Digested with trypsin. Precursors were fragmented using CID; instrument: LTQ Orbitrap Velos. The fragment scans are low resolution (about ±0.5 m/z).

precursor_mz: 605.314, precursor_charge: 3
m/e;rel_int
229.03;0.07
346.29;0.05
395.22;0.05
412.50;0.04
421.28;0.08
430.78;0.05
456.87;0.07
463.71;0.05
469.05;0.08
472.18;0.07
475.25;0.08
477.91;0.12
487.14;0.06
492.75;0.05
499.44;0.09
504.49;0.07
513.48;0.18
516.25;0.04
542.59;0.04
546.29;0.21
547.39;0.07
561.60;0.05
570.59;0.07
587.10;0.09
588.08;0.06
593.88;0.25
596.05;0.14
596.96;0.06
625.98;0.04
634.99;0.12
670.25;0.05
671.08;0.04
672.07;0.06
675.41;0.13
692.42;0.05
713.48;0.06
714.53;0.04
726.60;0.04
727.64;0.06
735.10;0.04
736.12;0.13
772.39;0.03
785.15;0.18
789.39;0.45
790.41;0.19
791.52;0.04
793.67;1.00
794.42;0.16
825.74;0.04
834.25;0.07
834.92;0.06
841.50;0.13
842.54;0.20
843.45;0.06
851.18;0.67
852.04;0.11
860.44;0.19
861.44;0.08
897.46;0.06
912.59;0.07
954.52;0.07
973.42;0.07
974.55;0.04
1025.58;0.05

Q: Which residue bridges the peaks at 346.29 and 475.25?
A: gap=128.96; residue=glutamate (E); residue mass=129.04

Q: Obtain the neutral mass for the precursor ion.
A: 1812.920 Da, obtained as 3 × (m/z − 1.00728).

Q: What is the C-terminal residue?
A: Lysine [K].

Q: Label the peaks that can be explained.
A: 346.29 = y3, 395.22 = y7²⁺, 421.28 = b7²⁺, 430.78 = y8²⁺, 472.18 = b4, 475.25 = y4, 477.91 = b8²⁺, 513.48 = b9²⁺, 546.29 = y5, 547.39 = y5 M+1, 634.99 = b11²⁺, 672.07 = y12²⁺, 675.41 = y6, 713.48 = b6, 736.12 = y13²⁺, 772.39 = y7-NH3, 789.39 = y7, 790.41 = y7 M+1, 793.67 = y14²⁺, 841.50 = b7, 851.18 = y15²⁺, 860.44 = y8, 861.44 = y8 M+1, 954.52 = b8, 973.42 = y9, 974.55 = y9 M+1, 1025.58 = b9

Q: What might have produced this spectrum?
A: IDDQKIQIANEAEAQK (0.99)

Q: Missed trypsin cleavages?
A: n = 1; after K5.

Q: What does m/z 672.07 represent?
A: m/z 672.07: y12²⁺, the last 12 residues (KIQIANEAEAQK), charge 2+.

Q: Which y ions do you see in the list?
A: y3, y4, y5, y6, y7, y8, y9, y12, y13, y14 and y15.